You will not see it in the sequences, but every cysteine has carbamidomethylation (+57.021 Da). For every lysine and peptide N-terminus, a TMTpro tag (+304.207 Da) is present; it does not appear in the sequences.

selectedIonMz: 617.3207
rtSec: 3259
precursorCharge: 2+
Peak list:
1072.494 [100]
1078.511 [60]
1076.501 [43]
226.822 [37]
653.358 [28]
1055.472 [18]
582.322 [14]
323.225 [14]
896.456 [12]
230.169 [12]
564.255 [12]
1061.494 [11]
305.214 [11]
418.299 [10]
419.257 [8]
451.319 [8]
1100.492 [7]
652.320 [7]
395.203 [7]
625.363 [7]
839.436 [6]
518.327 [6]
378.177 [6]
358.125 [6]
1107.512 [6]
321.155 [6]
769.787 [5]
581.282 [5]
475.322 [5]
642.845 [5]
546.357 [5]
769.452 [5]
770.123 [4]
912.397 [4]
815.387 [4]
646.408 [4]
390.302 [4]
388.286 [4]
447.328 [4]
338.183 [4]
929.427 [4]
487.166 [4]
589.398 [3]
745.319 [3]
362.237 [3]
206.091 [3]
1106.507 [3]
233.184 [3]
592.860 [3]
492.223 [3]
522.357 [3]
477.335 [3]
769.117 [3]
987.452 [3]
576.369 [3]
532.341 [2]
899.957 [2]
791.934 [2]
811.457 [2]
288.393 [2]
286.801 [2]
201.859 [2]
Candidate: NYAWGYR [near certain, 99%]
Monoisotopic mass: 1232.6263 Da
Error: +0.4 ppm
Intensity explained: 23%
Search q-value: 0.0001
Precursor neutral mass: 1232.627 Da
Order not fixed by the main ion series: Y6-R7
Ions assigned: 305.214: intact tag | 321.155: y2-NH3 | 338.183: y2 | 378.177: y3-NH3 | 395.203: y3 | 419.257: b1 | 564.255: y4-NH3 | 581.282: y4 | 582.322: b2 | 625.363: a3 | 652.320: y5 | 653.358: b3 | 815.387: y6 | 839.436: b4 | 896.456: b5

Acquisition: Digest: trypsin. The measurements were made on Orbitrap Fusion Lumos.